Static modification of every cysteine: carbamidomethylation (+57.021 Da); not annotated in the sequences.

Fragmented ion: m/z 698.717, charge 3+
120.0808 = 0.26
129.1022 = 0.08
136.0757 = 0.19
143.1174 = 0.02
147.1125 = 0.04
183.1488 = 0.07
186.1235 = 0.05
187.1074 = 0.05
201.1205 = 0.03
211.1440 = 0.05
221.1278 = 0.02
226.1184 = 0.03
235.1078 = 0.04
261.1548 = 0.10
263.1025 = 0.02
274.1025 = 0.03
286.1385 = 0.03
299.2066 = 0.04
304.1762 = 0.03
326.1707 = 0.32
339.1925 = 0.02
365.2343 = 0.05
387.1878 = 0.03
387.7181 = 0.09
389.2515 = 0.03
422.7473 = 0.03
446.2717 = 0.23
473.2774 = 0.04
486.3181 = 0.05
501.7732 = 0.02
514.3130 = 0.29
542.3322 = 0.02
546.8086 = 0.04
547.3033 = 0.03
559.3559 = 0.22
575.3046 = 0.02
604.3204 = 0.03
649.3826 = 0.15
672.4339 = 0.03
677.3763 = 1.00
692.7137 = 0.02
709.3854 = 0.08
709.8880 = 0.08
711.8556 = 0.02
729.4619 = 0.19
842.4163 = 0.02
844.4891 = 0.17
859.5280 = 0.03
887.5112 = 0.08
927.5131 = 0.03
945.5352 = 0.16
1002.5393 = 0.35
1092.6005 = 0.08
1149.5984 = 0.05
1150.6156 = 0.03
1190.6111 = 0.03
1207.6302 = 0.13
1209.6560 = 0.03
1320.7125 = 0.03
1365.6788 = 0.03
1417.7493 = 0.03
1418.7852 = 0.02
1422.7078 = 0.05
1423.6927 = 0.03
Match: RFPLYPLDFTDGIIGKNK
P(correct): 0.99
Modified residues: none; Explained intensity: 93%; Bond coverage: 16 of 17; Residues whose order the peaks leave open: R1-F2
Identified fragments:
120.0808	imm F
129.1022	y1-H2O
136.0757	imm Y
147.1125	y1
183.1488	int. PL-CO
186.1235	int. GK
201.1205	b3++
211.1440	int. PL
235.1078	int. DF-CO
261.1548	y2
263.1025	int. DF
274.1025	int. TDG
286.1385	int. DGI
299.2066	int. IGK
304.1762	b2
326.1707	int. PLD
339.1925	b5++
365.2343	y7++
387.1878	int. TDGI
387.7181	b6++
389.2515	y3
422.7473	y8++
446.2717	y4
486.3181	a4
501.7732	b8++
514.3130	b4
542.3322	y5-NH3
546.8086	y10++
559.3559	y5
575.3046	b9++
604.3204	y11++
649.3826	a5
672.4339	y6
677.3763	b5
692.7137	precursor-H2O+++
709.3854	y13++
709.8880	y13++ 13C
711.8556	b12++
729.4619	y7
844.4891	y8
887.5112	b7
945.5352	y9
1002.5393	b8
1092.6005	y10
1149.5984	b9
1190.6111	y11-NH3
1207.6302	y11
1320.7125	y12
1365.6788	b11
1422.7078	b12

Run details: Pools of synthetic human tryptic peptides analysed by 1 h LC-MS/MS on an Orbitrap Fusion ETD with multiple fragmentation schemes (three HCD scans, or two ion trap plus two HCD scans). Precursors were fragmented using HCD. No biological sample was used; the peptides were synthesised.